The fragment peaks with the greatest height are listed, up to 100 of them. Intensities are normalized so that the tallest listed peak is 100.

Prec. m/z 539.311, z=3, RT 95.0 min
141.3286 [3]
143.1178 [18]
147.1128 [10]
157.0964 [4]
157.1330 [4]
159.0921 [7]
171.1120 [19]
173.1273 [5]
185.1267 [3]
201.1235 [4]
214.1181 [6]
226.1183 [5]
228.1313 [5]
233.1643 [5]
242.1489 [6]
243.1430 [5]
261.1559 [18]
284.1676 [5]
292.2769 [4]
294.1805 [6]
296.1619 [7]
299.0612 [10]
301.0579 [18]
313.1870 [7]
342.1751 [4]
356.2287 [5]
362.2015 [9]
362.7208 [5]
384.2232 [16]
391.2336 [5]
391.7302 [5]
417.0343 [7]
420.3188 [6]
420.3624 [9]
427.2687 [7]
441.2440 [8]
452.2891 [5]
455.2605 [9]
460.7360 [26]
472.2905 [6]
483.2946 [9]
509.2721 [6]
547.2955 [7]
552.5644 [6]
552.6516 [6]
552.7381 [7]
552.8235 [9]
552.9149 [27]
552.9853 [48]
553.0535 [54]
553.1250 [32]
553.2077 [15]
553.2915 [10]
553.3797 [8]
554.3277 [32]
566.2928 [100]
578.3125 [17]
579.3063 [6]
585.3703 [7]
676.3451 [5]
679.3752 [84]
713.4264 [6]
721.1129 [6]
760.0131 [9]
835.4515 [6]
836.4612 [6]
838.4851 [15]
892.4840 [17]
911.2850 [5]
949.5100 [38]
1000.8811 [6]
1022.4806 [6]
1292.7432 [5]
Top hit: VAGIAAALGGGVLGFTGGK, probability 99%
Modified residues: none
Formula: C73H122N20O21
Theoretical neutral mass: 1614.9093 Da
Source protein: Syntaxin-17 (STX17, P56962)
Location: 255-273
Protein's organism: Homo sapiens
Residues whose order the peaks leave open: V1-A2, I4-A6
Fragment assignments: y1 = 147.1128; y3 = 261.1559; y4 = 362.2015; y5 = 509.2721; y6 = 566.2928; y7 = 679.3752; y9 = 835.4515; y10 = 892.4840; y11 = 949.5100; b2 = 171.1120; b3 = 228.1313; b6 = 483.2946; b7 = 554.3277; b11 = 838.4851; y3-18 = 243.1430; a2 = 143.1178; GV internal = 157.0964; IA-28 internal = 157.1330; IA internal = 185.1267; AAA internal = 214.1181; AGI internal = 242.1489; AGIA internal = 313.1870; y9 M+1 = 836.4612

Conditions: Derived from Homo sapiens. Protease used: trypsin. Fragmented using HCD.